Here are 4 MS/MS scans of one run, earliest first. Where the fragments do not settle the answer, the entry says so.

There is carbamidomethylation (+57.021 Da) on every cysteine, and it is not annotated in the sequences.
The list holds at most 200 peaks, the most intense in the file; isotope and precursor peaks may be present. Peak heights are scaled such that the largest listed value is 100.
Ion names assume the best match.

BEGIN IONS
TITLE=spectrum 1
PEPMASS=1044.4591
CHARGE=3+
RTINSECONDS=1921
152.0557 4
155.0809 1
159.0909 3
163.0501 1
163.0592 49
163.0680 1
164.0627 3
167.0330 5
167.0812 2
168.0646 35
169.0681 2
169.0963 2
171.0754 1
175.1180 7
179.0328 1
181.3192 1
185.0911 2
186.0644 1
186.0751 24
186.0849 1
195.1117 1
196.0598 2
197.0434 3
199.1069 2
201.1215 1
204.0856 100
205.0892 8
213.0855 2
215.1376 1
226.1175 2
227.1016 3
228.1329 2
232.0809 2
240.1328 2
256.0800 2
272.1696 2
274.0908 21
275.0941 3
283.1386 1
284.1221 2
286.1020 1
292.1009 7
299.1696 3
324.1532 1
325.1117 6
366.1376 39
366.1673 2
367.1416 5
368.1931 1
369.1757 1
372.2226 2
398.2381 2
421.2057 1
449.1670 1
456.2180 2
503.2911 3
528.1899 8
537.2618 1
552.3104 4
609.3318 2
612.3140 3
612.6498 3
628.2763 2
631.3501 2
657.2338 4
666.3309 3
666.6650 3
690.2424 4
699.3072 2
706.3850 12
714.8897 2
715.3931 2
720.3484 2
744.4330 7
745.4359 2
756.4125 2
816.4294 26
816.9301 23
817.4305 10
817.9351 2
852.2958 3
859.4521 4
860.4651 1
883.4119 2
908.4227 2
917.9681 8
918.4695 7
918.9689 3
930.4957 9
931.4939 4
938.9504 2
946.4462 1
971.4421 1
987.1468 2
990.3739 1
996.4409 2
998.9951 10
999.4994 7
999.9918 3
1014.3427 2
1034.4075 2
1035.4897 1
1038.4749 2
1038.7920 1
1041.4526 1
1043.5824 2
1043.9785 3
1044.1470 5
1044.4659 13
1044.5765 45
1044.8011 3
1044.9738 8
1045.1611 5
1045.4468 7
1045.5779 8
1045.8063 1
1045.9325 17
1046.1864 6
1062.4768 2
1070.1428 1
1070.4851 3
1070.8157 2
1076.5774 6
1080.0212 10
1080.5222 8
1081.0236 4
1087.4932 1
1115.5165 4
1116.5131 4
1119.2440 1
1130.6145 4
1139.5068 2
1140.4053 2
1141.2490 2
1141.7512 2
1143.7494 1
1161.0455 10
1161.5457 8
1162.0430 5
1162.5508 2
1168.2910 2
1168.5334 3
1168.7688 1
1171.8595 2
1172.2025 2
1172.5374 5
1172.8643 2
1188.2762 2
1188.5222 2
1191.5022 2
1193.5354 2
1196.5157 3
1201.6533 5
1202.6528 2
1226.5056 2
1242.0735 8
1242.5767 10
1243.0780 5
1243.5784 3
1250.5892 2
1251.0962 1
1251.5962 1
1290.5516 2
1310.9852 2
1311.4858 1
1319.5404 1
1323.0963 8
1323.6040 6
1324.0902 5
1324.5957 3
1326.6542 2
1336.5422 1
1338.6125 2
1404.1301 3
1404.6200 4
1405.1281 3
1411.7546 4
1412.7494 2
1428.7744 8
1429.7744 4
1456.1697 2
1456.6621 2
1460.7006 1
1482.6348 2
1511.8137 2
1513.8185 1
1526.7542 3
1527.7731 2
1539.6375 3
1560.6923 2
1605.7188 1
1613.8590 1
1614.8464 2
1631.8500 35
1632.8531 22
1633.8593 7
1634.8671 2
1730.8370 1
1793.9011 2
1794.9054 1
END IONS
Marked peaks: oxonium HexNAc-2H2O = 168.0646; oxonium HexNAc-2H2O iso1 = 169.0681; y1+ = 175.1180; oxonium HexNAc-H2O = 186.0751; int. NA = 186.0849; int. SI = 201.1215; oxonium HexNAc = 204.0856; oxonium HexNAc iso1 = 205.0892; b2+ = 228.1329; b3+ = 299.1696; oxonium HexHexNAc = 366.1376; oxonium HexHexNAc iso1 = 367.1416; y4+ = 503.2911; oxonium Hex2HexNAc = 528.1899; b6-H2O+ = 552.3104; Y2+++ = 612.3140; Y2+++ iso1 = 612.6498; y5+ = 631.3501; Y3+++ = 666.3309; Y3+++ iso1 = 666.6650; Y0++ = 714.8897; Y0++ iso1 = 715.3931; Y4+++ = 720.3484; y6+ = 744.4330; y6+ iso1 = 745.4359; Y1++ = 816.4294; Y1++ iso1 = 816.9301; Y1++ iso2 = 817.4305; Y1++ iso3 = 817.9351; y7+ = 859.4521; Y2++ = 917.9681; Y2++ iso1 = 918.4695; Y2++ iso2 = 918.9689; y8+ = 930.4957; y8+ iso1 = 931.4939; Y3++ = 998.9951; Y3++ iso1 = 999.4994; Y4++ = 1080.0212; Y4++ iso1 = 1080.5222; Y4++ iso2 = 1081.0236; y10+ = 1130.6145; Y5++ = 1161.0455; Y5++ iso1 = 1161.5457; Y5++ iso2 = 1162.0430; Y5++ iso3 = 1162.5508; y11+ = 1201.6533; y11+ iso1 = 1202.6528; Y0+ = 1428.7744; Y0+ iso1 = 1429.7744; Y1+ = 1631.8500; Y1+ iso1 = 1632.8531; Y1+ iso2 = 1633.8593; Y1+ iso3 = 1634.8671
Candidates:
1) LNASIADLQSQLR carrying about 1703 Da of N-glycan of unsettled composition [0.90]
Neutral mass: 3130.355 Da

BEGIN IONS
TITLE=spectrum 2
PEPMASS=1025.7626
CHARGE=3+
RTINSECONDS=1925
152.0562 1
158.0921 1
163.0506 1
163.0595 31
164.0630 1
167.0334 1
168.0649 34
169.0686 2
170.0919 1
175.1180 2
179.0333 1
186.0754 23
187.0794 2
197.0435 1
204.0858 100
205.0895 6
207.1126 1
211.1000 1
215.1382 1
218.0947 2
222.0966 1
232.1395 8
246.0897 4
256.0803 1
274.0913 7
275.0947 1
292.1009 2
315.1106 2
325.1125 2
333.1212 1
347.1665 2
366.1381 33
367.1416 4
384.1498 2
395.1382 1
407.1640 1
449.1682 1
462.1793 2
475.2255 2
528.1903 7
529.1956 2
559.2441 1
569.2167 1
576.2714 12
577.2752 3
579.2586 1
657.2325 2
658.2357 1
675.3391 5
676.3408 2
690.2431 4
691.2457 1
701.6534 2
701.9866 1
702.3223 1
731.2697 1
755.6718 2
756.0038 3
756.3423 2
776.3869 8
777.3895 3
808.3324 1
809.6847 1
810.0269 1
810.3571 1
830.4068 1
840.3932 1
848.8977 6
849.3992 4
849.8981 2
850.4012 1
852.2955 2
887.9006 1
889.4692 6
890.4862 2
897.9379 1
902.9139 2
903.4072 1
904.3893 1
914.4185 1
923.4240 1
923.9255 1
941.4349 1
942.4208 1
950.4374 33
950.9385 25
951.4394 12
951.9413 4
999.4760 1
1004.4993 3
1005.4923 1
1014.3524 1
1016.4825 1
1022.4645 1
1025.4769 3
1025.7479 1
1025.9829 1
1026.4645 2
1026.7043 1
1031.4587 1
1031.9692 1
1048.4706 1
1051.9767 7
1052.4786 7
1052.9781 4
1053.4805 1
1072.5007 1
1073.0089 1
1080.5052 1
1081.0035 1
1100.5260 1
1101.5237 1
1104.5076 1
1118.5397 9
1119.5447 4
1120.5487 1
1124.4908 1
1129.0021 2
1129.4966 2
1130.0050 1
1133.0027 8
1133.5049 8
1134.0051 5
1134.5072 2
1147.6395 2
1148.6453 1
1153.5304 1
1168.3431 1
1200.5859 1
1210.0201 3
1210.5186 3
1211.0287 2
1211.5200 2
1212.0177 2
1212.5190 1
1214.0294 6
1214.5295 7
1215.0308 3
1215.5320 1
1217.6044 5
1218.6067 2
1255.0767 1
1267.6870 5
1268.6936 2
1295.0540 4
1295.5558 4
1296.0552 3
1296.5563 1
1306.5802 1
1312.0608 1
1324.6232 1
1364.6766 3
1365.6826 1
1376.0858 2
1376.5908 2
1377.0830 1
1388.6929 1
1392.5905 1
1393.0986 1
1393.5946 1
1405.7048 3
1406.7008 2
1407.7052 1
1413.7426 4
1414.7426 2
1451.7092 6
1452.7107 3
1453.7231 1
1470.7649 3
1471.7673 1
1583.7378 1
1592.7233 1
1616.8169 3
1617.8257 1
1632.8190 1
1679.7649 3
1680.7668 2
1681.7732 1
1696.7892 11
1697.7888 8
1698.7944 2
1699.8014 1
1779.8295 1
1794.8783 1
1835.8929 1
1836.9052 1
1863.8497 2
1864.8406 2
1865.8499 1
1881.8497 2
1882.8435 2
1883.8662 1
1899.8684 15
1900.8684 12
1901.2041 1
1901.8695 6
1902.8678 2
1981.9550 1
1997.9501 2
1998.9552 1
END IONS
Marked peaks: oxonium HexNAc-2H2O = 168.0649; oxonium HexNAc-2H2O iso1 = 169.0686; y1+ = 175.1180; oxonium HexNAc-H2O = 186.0754; oxonium HexNAc-H2O iso1 = 187.0794; oxonium HexNAc = 204.0858; oxonium HexNAc iso1 = 205.0895; int. LT = 215.1382; a2+ = 218.0947; y2+ = 232.1395; b2+ = 246.0897; b3-H2O+ = 315.1106; b3+ = 333.1212; y3+ = 347.1665; oxonium HexHexNAc = 366.1381; oxonium HexHexNAc iso1 = 367.1416; b4-H2O+ = 462.1793; y4+ = 475.2255; oxonium Hex2HexNAc = 528.1903; oxonium Hex2HexNAc iso1 = 529.1956; y5+ = 576.2714; y5+ iso1 = 577.2752; b5+ = 579.2586; y6+ = 675.3391; y6+ iso1 = 676.3408; Y2+++ = 701.6534; Y2+++ iso1 = 701.9866; Y2+++ iso2 = 702.3223; Y3+++ = 755.6718; Y3+++ iso1 = 756.0038; Y3+++ iso2 = 756.3423; y7+ = 776.3869; y7+ iso1 = 777.3895; b7+ = 808.3324; Y0++ = 848.8977; Y0++ iso1 = 849.3992; Y0++ iso2 = 849.8981; Y0++ iso3 = 850.4012; y8+ = 889.4692; Y1++ = 950.4374; Y1++ iso1 = 950.9385; Y1++ iso2 = 951.4394; Y1++ iso3 = 951.9413; y9+ = 1004.4993; Y2++ = 1051.9767; Y2++ iso1 = 1052.4786; Y2++ iso2 = 1052.9781; Y2++ iso3 = 1053.4805; y10+ = 1118.5397; y10+ iso1 = 1119.5447; y10+ iso2 = 1120.5487; Y3++ = 1133.0027; Y3++ iso1 = 1133.5049; Y3++ iso2 = 1134.0051; Y3++ iso3 = 1134.5072; Y4++ = 1214.0294; Y4++ iso1 = 1214.5295; Y4++ iso2 = 1215.0308; Y4++ iso3 = 1215.5320; y11+ = 1217.6044; y11+ iso1 = 1218.6067; Y5++ = 1295.0540; Y5++ iso1 = 1295.5558; Y5++ iso2 = 1296.0552; Y5++ iso3 = 1296.5563; y12+ = 1364.6766; y12+ iso1 = 1365.6826; y13+ = 1451.7092; y13+ iso1 = 1452.7107; y13+ iso2 = 1453.7231; Y0+ = 1696.7892; Y0+ iso1 = 1697.7888; Y0+ iso2 = 1698.7944; Y0+ iso3 = 1699.8014; Y1+ = 1899.8684; Y1+ iso1 = 1900.8684; Y1+ iso2 = 1901.8695; Y1+ iso3 = 1902.8678
Candidates:
1) NMSFVNDLTVTQDGR plus an N-glycan near 1378 Da; its composition is open [0.90]
Neutral mass: 3074.266 Da

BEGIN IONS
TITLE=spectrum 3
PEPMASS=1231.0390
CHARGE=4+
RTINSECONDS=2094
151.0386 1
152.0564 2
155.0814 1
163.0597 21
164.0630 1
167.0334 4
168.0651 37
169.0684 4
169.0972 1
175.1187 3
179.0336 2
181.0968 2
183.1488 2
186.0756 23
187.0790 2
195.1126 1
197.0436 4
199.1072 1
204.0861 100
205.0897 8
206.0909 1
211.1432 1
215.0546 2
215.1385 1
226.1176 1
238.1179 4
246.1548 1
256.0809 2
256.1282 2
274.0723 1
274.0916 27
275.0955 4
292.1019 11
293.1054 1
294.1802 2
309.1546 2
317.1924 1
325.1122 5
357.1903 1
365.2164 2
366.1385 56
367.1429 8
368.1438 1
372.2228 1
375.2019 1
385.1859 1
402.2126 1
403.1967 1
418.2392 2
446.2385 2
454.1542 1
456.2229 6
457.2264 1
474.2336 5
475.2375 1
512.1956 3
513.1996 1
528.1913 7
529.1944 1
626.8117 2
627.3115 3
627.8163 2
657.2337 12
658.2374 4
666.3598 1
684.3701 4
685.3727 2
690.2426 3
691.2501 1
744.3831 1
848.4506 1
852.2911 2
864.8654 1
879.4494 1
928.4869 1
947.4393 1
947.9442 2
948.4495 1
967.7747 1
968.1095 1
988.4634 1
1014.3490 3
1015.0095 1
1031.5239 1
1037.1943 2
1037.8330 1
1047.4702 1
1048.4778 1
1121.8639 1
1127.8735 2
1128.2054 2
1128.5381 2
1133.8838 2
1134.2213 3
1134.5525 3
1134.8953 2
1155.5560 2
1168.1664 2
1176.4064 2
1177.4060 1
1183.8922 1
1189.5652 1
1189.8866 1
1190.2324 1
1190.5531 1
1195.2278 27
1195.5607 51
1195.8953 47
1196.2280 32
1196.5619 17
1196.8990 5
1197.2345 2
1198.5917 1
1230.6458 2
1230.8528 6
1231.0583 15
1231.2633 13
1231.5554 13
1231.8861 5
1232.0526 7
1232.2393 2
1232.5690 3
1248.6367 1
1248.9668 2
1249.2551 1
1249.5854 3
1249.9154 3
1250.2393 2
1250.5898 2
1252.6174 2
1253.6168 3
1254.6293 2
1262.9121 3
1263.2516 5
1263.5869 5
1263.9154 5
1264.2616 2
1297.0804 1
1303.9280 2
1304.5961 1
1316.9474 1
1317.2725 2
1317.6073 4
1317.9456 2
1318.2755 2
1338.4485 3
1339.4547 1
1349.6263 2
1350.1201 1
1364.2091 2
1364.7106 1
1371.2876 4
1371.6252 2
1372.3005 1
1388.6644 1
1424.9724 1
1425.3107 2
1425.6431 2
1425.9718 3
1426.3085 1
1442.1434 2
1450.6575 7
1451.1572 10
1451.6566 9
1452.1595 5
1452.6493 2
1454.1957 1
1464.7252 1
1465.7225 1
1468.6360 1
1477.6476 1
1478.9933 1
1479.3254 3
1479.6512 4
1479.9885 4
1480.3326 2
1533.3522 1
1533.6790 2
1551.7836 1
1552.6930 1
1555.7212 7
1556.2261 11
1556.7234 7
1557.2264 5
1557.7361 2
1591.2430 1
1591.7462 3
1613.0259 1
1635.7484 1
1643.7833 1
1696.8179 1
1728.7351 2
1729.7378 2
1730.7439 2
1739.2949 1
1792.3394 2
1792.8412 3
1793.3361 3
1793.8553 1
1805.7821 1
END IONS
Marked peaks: b2+ = 155.0814; oxonium HexNAc-2H2O = 168.0651; oxonium HexNAc-2H2O iso1 = 169.0684; int. AP = 169.0972; y1+ = 175.1187; int. PT-H2O = 181.0968; int. PL-CO = 183.1488; oxonium HexNAc-H2O = 186.0756; oxonium HexNAc-H2O iso1 = 187.0790; int. PP = 195.1126; int. PT = 199.1072; oxonium HexNAc = 204.0861; oxonium HexNAc iso1 = 205.0897; oxonium HexNAc iso2 = 206.0909; int. PL = 211.1432; int. IT = 215.1385; b3-H2O+ = 238.1179; y2+ = 246.1548; b3+ = 256.1282; int. PPV = 294.1802; y3+ = 317.1924; int. PPVA = 365.2164; oxonium HexHexNAc = 366.1385; oxonium HexHexNAc iso1 = 367.1429; oxonium HexHexNAc iso2 = 368.1438; b4-H2O+ = 385.1859; y4+ = 418.2392; a5+ = 446.2385; b5-H2O+ = 456.2229; b5-H2O+ iso1 = 457.2264; b5+ = 474.2336; b5+ iso1 = 475.2375; oxonium Hex2HexNAc = 528.1913; oxonium Hex2HexNAc iso1 = 529.1944; b7-H2O+ = 666.3598; b7+ = 684.3701; b7+ iso1 = 685.3727; b18++ = 928.4869; Y2++++ = 947.4393; Y1+++ = 1195.2278; Y1+++ iso1 = 1195.5607; Y1+++ iso2 = 1195.8953; Y1+++ iso3 = 1196.2280; Y2+++ = 1262.9121; Y2+++ iso1 = 1263.2516; Y2+++ iso2 = 1263.5869; Y2+++ iso3 = 1263.9154; Y3+++ = 1316.9474; Y3+++ iso1 = 1317.2725; Y3+++ iso2 = 1317.6073; Y3+++ iso3 = 1317.9456; Y5+++ = 1424.9724; Y5+++ iso1 = 1425.3107; Y5+++ iso2 = 1425.6431; Y5+++ iso3 = 1425.9718; y26++ = 1454.1957; Y1++ = 1792.3394; Y1++ iso1 = 1792.8412; Y1++ iso2 = 1793.3361
Candidates:
1) GPTFAPLPPVAPLHCAQTPYGCCQDNITAAR with an N-glycan of about 1541 Da, composition not settled [0.90]
Neutral mass: 4920.127 Da

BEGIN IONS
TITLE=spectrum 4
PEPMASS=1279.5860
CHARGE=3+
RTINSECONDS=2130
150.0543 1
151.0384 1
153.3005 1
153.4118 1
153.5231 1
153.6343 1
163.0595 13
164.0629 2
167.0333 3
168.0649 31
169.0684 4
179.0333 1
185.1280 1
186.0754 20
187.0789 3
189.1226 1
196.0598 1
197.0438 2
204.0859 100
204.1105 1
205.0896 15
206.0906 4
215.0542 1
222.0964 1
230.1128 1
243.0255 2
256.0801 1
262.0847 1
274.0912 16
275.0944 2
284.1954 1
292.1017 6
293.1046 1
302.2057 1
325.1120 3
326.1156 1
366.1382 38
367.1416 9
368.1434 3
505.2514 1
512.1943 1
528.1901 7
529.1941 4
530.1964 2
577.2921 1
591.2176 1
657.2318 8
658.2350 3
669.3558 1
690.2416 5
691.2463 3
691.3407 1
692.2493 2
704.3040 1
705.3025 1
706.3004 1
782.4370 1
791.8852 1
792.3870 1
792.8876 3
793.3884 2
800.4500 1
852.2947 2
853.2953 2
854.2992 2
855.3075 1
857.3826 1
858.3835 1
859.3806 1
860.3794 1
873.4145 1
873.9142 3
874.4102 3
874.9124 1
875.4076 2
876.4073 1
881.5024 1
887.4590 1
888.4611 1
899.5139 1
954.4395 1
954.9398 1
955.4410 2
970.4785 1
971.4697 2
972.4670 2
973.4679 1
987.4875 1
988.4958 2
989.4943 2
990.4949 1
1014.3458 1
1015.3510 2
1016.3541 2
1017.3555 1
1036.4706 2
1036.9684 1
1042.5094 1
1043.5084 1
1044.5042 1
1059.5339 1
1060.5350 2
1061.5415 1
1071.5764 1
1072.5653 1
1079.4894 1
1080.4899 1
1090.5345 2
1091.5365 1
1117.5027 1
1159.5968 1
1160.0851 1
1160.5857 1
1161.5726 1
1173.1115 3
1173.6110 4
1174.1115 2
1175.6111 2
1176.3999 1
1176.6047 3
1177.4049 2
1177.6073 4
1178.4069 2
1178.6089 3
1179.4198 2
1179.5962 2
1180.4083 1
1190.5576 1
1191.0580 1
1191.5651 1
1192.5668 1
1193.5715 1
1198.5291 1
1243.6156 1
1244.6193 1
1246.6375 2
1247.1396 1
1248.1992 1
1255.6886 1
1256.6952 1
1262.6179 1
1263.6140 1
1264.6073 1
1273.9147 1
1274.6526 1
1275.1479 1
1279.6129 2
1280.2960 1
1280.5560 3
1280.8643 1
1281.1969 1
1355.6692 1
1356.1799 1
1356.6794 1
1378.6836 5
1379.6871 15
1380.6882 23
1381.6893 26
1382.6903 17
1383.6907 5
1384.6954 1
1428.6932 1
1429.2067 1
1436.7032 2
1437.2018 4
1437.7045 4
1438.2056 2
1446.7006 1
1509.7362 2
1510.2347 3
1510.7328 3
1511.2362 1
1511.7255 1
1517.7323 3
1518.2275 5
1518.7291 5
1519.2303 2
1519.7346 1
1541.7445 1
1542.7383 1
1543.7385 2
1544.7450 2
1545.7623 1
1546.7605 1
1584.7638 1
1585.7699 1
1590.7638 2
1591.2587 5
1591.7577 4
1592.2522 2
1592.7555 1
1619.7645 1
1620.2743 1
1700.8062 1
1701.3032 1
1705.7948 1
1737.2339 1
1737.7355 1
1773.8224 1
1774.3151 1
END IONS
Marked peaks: -
Candidates: unknown
Neutral mass: 3835.736 Da

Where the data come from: The proteins underwent trypsin digestion. Precursor fragmentation: HCD.